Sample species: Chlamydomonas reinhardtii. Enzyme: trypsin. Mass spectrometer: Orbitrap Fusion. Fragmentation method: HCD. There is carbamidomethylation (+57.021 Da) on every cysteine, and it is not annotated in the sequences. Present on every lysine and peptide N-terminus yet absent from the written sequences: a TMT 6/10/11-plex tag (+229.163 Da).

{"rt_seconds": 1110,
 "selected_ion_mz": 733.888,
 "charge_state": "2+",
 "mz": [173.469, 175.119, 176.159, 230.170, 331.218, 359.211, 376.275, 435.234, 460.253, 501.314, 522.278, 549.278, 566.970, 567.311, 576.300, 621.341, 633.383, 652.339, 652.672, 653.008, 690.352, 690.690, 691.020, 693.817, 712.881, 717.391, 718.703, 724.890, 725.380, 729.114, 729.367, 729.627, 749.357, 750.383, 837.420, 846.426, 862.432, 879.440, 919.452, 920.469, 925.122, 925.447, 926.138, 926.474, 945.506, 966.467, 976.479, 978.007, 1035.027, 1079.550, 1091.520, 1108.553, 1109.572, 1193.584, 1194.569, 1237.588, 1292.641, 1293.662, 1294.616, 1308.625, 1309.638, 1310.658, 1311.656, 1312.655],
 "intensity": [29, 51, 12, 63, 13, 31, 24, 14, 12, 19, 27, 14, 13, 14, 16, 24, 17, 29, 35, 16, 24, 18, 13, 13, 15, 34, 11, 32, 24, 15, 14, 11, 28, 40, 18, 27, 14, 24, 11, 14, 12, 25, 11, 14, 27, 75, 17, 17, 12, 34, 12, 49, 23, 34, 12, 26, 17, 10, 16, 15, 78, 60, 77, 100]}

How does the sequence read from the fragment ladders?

Neutral precursor mass: 1465.761 Da, from m/z 733.888 at charge 2+.

y ladder (C-terminus first), start = water + proton (19.018):
y1 175.119: +156.101 = R
y 501.314: +326.195 = a gap that this step does not resolve
y 717.391: +216.077 = tentatively D + T, or E + S, order unknown
y 846.426: +129.035 = E
y 945.506: +99.080 = V
y 1108.553: +163.047 = Y
From the last y ion up to MH+: 358.22 = E with the terminal +229.16

Start at 1.007 (a proton) and follow the b series from the N-terminus:
b1 359.211: +358.204 = E with the terminal +229.16
b2 522.278: +163.067 = Y
b3 621.341: +99.063 = V
b4 750.383: +129.042 = E
b5 837.420: +87.037 = S
b6 966.467: +129.047 = E
b7 1079.550: +113.083 = L/I
b8 1193.584: +114.034 = N
b9 1292.641: +99.057 = V
How far from the last b ion to MH+ minus water? 156.12 = R

The peptide assignment is EYVESELNVR, for which the calculated mass is 1465.762 Da. The mass differences alone cannot distinguish L from I.

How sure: high
Assigned peaks: y1 175.12, y4 501.31, y6 717.39, y7 846.43, y8 945.51, y9 1108.55, b1 359.21, b2 522.28, b3 621.34, b4 750.38, b5 837.42, b6 966.47, b7 1079.55, b8 1193.58, b9 1292.64, y9-NH3 1091.52, a1 331.22, precursor-H2O 2+ 724.89, precursor-NH3 2+ 725.38, cleaved tag 230.17